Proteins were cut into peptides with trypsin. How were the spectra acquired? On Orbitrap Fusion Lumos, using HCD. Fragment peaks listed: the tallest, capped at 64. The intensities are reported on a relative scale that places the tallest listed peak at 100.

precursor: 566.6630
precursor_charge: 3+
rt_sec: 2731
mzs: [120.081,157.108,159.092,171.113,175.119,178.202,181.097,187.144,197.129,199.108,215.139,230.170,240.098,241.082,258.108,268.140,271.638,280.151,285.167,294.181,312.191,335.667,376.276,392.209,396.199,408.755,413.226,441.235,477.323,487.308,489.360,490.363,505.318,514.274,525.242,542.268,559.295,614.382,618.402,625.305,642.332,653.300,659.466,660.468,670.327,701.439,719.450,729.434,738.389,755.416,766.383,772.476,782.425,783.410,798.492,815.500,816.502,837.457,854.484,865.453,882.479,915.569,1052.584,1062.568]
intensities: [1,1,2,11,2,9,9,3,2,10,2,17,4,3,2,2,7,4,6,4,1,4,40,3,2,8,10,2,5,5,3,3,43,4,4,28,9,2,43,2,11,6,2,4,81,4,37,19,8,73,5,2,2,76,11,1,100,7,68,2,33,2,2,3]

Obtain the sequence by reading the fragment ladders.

Precursor m/z 566.6630, charge 3+, neutral mass 1696.967 Da.

y ions: C-terminus first, starting mass water plus a proton (19.018):
y1 376.276: +357.258 = K(+229.16)
y2 505.318: +129.042 = E
y3 618.402: +113.084 = L/I
y4 719.450: +101.048 = T
y5 816.502: +97.052 = P
y6 915.569: +99.067 = V
Last y ion to MH+: 782.41 = unidentified residues

We read the b series from the N-terminus, starting from a proton (1.007):
b2 285.167: +284.160 = a gap that may be Q + R (this step gives no order)
b3 413.226: +128.059 = Q
b4 542.268: +129.042 = E
b5 670.327: +128.059 = Q
b6 783.410: +113.083 = L/I
b7 882.479: +99.069 = V

These steps get as far as (284.160 Da)QEQLVPTLEK[TMT6plex], leaving the gaps open. Leu and Ile weigh the same, so both are written L.

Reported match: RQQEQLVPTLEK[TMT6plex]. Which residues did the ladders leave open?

- RQ: calculated 284.160, observed 284.160
The peptide's calculated mass is 1696.967 Da.

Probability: 0.99
Fragment assignments: 171.113 PT-CO internal, 181.097 PT-H2O internal, 187.144 TL-CO internal, 197.129 VP internal, 199.108 PT internal, 215.139 TL internal, 230.170 cleaved tag, 240.098 QE-H2O internal, 258.108 QE internal, 268.140 b2-NH3, 271.638 b4^2, 285.167 b2, 294.181 PTL-H2O internal, 312.191 PTL internal, 335.667 b5^2, 376.276 y1, 392.209 b6^2, 396.199 b3-NH3, 408.755 y5^2, 413.226 b3, 441.235 PTLE internal, 487.308 y2-H2O, 505.318 y2, 514.274 a4, 525.242 b4-NH3, 542.268 b4, 618.402 y3, 642.332 a5, 653.300 b5-NH3, 670.327 b5, 701.439 y4-H2O, 719.450 y4, 755.416 a6, 766.383 b6-NH3, 783.410 b6, 798.492 y5-H2O, 816.502 y5, 854.484 a7, 865.453 b7-NH3, 882.479 b7, 915.569 y6, 1062.568 b9-H2O